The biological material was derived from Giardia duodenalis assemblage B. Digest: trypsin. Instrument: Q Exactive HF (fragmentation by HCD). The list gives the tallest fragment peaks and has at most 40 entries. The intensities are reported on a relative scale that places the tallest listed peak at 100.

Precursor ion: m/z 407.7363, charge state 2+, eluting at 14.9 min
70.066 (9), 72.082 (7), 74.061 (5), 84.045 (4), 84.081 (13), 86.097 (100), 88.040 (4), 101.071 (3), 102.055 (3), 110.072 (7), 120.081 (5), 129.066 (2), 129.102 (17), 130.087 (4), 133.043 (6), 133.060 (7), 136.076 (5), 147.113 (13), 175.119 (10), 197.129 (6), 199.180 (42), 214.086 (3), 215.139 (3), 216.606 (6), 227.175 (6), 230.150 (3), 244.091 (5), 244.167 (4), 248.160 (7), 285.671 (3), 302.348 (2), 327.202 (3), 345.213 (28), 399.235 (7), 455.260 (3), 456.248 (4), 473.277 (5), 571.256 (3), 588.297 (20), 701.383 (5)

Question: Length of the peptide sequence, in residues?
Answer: Residue count: 7.

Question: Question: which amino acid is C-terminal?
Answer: K = lysine.

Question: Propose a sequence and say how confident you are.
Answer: LIDQPTK
How sure: firm

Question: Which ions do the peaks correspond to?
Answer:
70.07 → P immonium
74.06 → T immonium
84.05 → Q-NH3 immonium
84.08 → K-NH3 immonium
86.10 → L/I immonium
88.04 → D immonium
101.07 → Q immonium
129.10 → y1-H2O
130.09 → y1-NH3
147.11 → y1
199.18 → a2
227.18 → b2
230.15 → y2-H2O
244.09 → int DQ
248.16 → y2
327.20 → y3-H2O
345.21 → y3
455.26 → y4-H2O
456.25 → y4-NH3
473.28 → y4
588.30 → y5
701.38 → y6

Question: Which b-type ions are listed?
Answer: b2.

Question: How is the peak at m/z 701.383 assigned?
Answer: At m/z 701.383: y6, corresponding to the last 6 residues (IDQPTK), charge 1+.